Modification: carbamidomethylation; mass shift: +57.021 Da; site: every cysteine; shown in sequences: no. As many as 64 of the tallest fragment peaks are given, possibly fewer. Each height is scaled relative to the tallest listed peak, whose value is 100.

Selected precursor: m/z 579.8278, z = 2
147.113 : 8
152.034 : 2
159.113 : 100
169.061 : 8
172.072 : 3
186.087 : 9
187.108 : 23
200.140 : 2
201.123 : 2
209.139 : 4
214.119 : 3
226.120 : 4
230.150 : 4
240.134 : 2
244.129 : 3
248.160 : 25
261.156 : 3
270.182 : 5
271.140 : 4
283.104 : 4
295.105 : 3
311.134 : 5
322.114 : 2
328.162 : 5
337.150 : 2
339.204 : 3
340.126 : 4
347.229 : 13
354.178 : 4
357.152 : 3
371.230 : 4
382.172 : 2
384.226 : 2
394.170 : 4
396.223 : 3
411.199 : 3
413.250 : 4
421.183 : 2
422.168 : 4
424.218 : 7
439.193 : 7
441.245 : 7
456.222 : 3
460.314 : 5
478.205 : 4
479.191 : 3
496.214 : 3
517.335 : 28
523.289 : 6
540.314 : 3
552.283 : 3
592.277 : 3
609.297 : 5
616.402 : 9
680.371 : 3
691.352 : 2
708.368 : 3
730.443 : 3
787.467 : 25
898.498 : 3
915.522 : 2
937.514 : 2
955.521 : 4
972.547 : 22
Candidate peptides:
1) SVGQGNVGLVTK | high, 99%
Mods: none
Formula: C49H87N15O17
Theoretical neutral mass: 1157.6404 Da
Bonds covered: 10 of 11
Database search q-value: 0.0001
Measured neutral mass: 1157.641 Da
Annotation: [(159.113, "a2"), (517.335, "y5"), (787.467, "y8"), (248.160, "y2"), (187.108, "b2"), (972.547, "y10"), (347.229, "y3"), (616.402, "y6"), (186.087, "int. GQ"), (147.113, "y1"), (270.182, "int. VGL"), (460.314, "y4"), (328.162, "int. GNVG"), (230.150, "y2-H2O"), (226.120, "b3-H2O"), (955.521, "y10-NH3"), (371.230, "int. GLVT"), (354.178, "b4-H2O"), (271.140, "int. GNV"), (411.199, "b5-H2O"), (730.443, "y7"), (244.129, "b3"), (357.152, "int. GQGN"), (214.119, "int. NV"), (172.072, "int. GN"), (898.498, "y9-NH3"), (384.226, "int. NVGL"), (915.522, "y9"), (201.123, "int. VT")]

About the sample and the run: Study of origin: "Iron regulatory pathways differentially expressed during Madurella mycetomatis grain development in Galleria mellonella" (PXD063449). The sample under study is from Madurella mycetomatis. Sample conditions: strain: MM55; material: mycelia; treatment: iron limitation; time: 7 days; medium: iron-deplete yeast nitrogen base with glucose and glutamine, pH 6.5; extract: SDS lysate, FASP tryptic digest. The protease used was trypsin. Instrument: Q Exactive, HCD.